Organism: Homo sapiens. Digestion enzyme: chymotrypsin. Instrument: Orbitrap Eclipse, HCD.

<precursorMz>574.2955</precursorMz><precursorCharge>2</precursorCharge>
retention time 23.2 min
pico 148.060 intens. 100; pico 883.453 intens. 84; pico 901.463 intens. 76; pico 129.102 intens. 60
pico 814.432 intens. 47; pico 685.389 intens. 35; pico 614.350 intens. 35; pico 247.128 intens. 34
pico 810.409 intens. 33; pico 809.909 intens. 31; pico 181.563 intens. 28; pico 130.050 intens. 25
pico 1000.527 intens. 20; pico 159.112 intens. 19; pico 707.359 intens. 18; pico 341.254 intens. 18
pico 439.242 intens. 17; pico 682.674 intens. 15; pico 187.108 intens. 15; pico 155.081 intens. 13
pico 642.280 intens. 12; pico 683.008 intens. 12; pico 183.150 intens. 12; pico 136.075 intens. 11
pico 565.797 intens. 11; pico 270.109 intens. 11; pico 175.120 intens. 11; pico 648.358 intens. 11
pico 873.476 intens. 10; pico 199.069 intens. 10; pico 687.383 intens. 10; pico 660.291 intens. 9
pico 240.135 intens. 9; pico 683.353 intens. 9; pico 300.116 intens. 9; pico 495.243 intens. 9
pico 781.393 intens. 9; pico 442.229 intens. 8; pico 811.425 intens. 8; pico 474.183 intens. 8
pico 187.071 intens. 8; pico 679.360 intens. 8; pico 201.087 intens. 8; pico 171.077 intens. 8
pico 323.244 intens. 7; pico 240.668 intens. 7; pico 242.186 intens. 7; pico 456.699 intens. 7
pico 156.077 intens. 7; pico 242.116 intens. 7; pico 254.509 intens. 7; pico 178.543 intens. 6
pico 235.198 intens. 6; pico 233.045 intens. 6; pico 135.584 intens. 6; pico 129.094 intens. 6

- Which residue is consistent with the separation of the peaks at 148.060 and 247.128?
  Observed 99.068, residue mass 99.068, matched to valine (V).

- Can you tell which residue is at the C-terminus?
  Residue: glutamate (E).

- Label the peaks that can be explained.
  130.050 y1-H2O; 148.060 y1; 159.112 internal VS-CO; 187.071 internal GE; 187.108 internal VS; 201.087 internal EA; 242.186 b2; 247.128 y2; 323.244 b3-H2O; 341.254 b3; 442.229 b9-H2O++; 614.350 b6; 685.389 b7; 814.432 b8; 883.453 b9-H2O; 901.463 b9; 1000.527 b10

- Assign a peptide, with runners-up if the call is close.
  KIVSGEAESVE
Confidence: 99%

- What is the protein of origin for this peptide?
  Lon protease homolog, mitochondrial (LONP1, P36776), residues 726 to 736.